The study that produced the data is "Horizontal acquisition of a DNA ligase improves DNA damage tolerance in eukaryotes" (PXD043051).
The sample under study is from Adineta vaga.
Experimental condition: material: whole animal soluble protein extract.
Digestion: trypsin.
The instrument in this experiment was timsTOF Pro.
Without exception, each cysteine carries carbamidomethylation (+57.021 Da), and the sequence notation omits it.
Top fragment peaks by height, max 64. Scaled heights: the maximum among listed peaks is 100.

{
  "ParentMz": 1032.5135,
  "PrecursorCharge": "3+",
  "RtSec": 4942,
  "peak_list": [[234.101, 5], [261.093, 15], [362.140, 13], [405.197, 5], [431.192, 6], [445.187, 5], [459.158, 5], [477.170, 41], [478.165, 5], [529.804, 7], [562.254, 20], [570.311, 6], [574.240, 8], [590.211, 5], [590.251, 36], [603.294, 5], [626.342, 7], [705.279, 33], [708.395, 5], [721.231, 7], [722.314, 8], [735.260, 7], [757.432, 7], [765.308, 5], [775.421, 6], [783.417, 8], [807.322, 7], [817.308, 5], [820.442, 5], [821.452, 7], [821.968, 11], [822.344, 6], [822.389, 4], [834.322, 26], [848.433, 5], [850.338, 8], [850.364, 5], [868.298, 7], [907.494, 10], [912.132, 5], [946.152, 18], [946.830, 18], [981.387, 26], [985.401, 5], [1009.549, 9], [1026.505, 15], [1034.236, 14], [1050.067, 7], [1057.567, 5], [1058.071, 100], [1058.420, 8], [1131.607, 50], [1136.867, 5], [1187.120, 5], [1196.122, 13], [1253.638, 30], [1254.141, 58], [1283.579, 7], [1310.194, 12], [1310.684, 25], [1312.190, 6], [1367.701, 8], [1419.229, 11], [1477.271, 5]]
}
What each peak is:
- 1058.071: y18++
- 1254.141: y21++ 13C
- 1131.607: y19++
- 477.170: b4
- 590.251: b5
- 705.279: b6
- 1253.638: y21++
- 834.322: b7
- 981.387: b8
- 1310.684: y22++ 13C
- 562.254: a5
- 261.093: b2
- 1026.505: precursor-H2O+++
- 1196.122: y20++
- 362.140: b3
- 1310.194: y22++
- 1009.549: y17++
- 1367.701: y23++
- 757.432: y13++
- 529.804: y8++
- 912.132: y23+++
- 459.158: b4-H2O
- 1187.120: y20-H2O++
- 445.187: internal TDID
Best candidate: METDIDEFPQTFQVGSIVFHTEKLKR
Posterior probability: 90%
Alternative assignments: nothing close
Mods: none | Elemental formula: C139H215N35O43S | Intensity explained: 66% | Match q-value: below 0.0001